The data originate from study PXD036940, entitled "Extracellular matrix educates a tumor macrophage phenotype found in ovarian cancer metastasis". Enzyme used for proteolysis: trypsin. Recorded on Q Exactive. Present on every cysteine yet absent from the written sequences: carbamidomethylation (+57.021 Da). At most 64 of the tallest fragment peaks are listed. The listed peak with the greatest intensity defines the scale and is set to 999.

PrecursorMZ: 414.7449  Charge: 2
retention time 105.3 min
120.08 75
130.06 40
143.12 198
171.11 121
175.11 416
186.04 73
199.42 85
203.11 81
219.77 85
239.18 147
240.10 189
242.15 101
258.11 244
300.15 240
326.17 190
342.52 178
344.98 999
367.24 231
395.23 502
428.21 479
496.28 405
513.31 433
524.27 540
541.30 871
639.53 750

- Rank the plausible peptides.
    GLEQLLVG (0.98)

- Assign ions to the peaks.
  143.12: a2+; 171.11: b2+; 175.11: y2+; 300.15: b3+; 428.21: b4+; 513.31: a5+; 524.27: b5-NH3+; 541.30: b5+